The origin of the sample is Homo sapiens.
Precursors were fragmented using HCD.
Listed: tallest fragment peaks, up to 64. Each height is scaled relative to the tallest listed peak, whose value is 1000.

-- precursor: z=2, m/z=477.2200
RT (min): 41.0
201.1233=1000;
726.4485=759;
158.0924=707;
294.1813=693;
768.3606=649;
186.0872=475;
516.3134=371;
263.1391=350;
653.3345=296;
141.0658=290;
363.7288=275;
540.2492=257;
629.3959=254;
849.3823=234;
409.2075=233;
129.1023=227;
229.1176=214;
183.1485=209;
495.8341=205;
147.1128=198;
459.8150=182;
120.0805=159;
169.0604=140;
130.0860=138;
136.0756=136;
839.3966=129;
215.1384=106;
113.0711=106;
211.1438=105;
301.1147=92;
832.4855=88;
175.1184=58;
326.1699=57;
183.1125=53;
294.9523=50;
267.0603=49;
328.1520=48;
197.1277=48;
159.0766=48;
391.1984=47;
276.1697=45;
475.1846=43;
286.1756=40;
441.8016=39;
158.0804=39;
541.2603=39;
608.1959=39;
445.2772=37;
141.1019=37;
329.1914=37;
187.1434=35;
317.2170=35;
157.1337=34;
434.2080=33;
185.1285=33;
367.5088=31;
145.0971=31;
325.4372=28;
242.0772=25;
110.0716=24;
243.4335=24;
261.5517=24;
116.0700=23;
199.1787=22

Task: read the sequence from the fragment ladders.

Given a precursor m/z of 477.2200 and a charge of 2+, the neutral mass equals 952.425 Da.

y ladder from the C-terminus, baseline water + proton = 19.018:
y1 147.1128: +128.0950 = K
y2 294.1813: +147.0685 = F
y3 409.2075: +115.0262 = D
y4 540.2492: +131.0417 = M
y5 653.3345: +113.0853 = L/I
y6 768.3606: +115.0261 = D
y7 839.3966: +71.0360 = A
Beyond the last y ion, up to the whole peptide (MH+): 114.04 = N

Reading the b ions from the N-terminus, with a proton (1.007) as the start:
b2 186.0872: +185.0799 = maybe A + N, or G + Q; order not shown
b3 301.1147: +115.0275 = D

Spectrum assigned to NADLMDFK (calc. 952.432 Da). Note that the steps do not separate L from I.

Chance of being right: 0.99
Matched peaks: [(147.1128, "y1"), (294.1813, "y2"), (409.2075, "y3"), (540.2492, "y4"), (653.3345, "y5"), (768.3606, "y6"), (839.3966, "y7"), (186.0872, "b2"), (301.1147, "b3"), (129.1023, "y1-H2O"), (130.0860, "y1-NH3"), (276.1697, "y2-H2O"), (391.1984, "y3-H2O"), (169.0604, "b2-NH3"), (158.0924, "a2"), (201.1233, "internal DL-CO"), (229.1176, "internal DL"), (475.1846, "internal DLMD"), (120.0805, "immonium F")]